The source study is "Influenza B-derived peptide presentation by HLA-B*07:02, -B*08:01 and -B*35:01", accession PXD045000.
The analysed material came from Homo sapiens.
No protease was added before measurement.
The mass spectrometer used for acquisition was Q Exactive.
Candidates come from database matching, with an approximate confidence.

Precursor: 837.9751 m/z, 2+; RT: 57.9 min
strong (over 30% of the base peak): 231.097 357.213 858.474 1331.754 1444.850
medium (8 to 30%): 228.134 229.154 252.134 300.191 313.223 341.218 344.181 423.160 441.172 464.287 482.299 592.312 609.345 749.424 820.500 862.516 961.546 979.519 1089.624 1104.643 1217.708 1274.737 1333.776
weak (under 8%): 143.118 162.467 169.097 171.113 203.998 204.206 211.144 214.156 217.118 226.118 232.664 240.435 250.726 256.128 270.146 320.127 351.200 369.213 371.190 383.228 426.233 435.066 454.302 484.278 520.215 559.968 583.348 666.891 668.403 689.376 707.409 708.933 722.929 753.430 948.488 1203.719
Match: VAGIELLHQKLELPD (firm)
Calculated monoisotopic mass: 1673.9352 Da
Mass error: +0.3 ppm
Explained intensity: 37%
Bonds covered: 8 of 14
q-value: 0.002
Protein match: Claudin domain-containing protein 1 (CLDND1, Q9NY35)
Protein positions: 192-206
Species: Homo sapiens
Order taken from the database: V1-A2, E5-L6, H8-Q9, K10-E12, P14-D15
Fragment annotation:
- y(2), 231.097
- y(3), 344.181
- y(8), 979.519
- b(2), 171.113
- b(3), 228.134
- b(4), 341.218
- b(6), 583.348
- b(9), 961.546
- b(13), 1444.850
- b(13)²⁺, 722.929
- a(2), 143.118
- a(4), 313.223
- int. LP, 211.144
- int. AGIE, 371.190